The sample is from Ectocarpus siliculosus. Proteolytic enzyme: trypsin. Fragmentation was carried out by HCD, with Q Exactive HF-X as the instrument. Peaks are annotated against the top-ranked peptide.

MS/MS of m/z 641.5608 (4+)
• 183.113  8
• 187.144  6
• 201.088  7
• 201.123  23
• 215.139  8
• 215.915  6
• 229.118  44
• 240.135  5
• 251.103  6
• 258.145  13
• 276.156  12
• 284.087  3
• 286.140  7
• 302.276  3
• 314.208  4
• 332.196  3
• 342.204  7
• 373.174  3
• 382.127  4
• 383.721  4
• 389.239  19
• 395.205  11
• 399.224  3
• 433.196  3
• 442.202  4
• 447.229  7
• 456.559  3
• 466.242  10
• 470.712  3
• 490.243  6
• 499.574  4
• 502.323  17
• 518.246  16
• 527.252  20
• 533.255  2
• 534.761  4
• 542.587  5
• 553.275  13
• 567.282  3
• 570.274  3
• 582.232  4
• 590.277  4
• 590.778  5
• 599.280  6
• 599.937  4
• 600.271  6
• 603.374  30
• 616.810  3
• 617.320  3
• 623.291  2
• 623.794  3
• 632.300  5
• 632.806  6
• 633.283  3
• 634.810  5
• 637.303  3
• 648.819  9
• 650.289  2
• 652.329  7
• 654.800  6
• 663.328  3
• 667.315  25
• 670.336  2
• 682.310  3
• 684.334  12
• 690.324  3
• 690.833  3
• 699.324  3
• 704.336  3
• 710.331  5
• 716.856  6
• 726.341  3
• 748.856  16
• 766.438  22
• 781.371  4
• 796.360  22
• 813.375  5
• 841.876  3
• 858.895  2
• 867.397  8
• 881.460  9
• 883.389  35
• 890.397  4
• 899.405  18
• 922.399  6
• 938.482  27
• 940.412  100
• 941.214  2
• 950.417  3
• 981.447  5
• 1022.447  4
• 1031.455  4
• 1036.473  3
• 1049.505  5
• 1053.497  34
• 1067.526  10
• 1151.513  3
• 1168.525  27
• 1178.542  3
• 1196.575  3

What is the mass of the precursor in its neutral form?
Evaluating 4 × (m/z − 1.00728) gives 2562.214 Da.

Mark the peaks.
276.16: y2
389.24: y3
502.32: y4
603.37: y5
766.44: y6
383.72: y6(2+)
881.46: y7
938.48: y8
1067.53: y9
1196.58: y10
582.23: b4
710.33: b5
940.41: b7
470.71: b7(2+)
534.76: b8(2+)
599.28: b9(2+)
648.82: b10(2+)
684.33: b11(2+)
456.56: b11(3+)
748.86: b12(2+)
499.57: b12(3+)
813.38: b13(2+)
542.59: b13(3+)
841.88: b14(2+)
899.41: b15(2+)
599.94: b15(3+)
1031.46: b17(2+)
258.15: y2-H2O
1049.51: y9-H2O
1178.54: y10-H2O
922.40: b7-H2O
590.28: b9-H2O(2+)
890.40: b15-H2O(2+)
1022.45: b17-H2O(2+)
637.30: parent-NH3(4+)
187.14: TL-CO internal
201.09: AE internal
201.12: EV-CO internal
215.14: TL internal
229.12: EV internal
590.78: b9-H2O(2+) iso1
600.27: b15(3+) iso1

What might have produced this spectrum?
  YRM(+15.99)DKTEKEVAEEGDYTLLEK, firm, 99%

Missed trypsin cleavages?
3, namely after R2, K5 and K8.

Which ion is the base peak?
Peak m/z 940.412 -> b7: the first 7 residues (YRMDKTE), charge 1+.

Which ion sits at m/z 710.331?
m/z 710.331 corresponds to b5, i.e. the first 5 residues (YRMDK), charge 1+.

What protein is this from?
RxLR effector protein (Esi_0022_0100, D8LIG5), residues 72 to 92.